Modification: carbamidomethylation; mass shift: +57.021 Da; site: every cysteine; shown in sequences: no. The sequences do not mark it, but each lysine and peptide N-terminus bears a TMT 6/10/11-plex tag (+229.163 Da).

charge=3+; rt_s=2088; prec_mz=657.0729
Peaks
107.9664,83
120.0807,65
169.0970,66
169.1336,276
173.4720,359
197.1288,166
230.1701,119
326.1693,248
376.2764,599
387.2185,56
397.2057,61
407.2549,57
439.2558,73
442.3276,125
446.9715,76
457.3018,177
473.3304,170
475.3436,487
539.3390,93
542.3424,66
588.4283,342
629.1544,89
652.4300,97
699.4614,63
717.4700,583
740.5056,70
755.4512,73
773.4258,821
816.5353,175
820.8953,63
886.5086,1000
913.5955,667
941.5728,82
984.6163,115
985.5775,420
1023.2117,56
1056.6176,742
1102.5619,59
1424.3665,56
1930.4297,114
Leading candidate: LVSEDLVAPVELVK
Estimated probability: 99%
Calculated monoisotopic mass: 1968.1913 Da
Species: Chlamydomonas reinhardtii
Observed mass: 1968.197 Da
Annotation:
169.10	AP internal
169.13	PV-CO internal
197.13	PV internal
230.17	intact tag
326.17	PVE internal
376.28	y_1
397.21	APVE internal
439.26	PVEL internal
442.33	b_2
457.30	y_6(2+)
475.34	y_2
588.43	y_3
699.46	y_4-H2O
717.47	y_4
755.45	y_12-H2O(2+)
773.43	b_5
816.54	y_5
886.51	b_6
913.60	y_6
984.62	y_7
985.58	b_7
1056.62	b_8

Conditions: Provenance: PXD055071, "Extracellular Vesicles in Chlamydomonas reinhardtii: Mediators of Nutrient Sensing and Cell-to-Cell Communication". This sample is of Chlamydomonas reinhardtii origin. The sample: material: extracellular vesicles from culture medium. The enzyme used for digestion was trypsin. Acquisition: HCD on Orbitrap Fusion.